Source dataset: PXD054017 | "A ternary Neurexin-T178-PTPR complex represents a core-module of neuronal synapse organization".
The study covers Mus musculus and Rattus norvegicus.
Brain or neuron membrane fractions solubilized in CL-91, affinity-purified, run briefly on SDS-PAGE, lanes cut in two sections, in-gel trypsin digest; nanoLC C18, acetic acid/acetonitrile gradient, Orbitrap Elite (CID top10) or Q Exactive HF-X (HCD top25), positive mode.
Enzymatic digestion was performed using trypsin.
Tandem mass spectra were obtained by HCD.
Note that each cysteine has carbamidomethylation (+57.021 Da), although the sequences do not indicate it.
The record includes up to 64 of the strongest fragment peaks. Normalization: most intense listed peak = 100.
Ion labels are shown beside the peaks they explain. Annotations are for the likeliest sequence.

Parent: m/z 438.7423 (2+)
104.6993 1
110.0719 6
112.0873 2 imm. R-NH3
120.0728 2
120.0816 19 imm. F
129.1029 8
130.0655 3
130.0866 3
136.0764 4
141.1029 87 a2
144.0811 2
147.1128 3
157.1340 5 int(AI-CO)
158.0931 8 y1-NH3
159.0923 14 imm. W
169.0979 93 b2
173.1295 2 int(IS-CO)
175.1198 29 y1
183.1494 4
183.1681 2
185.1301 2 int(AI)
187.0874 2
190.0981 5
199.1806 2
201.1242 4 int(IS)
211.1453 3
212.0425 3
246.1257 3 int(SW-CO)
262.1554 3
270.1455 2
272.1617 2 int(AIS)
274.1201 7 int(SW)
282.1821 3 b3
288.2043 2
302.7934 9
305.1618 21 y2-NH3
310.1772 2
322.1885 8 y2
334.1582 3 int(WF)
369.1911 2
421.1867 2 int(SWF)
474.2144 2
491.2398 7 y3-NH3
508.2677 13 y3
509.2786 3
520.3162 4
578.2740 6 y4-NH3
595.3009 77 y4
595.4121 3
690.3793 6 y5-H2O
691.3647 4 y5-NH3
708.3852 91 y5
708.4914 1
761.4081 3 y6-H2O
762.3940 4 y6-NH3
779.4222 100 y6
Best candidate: PAISWFR (prob. 0.99)
Elemental formula: C43H61N11O9 | Calculated monoisotopic mass: 875.4654 Da | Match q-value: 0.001 | Protein: Neural cell adhesion molecule 2 (Ncam2, Q6RKB3)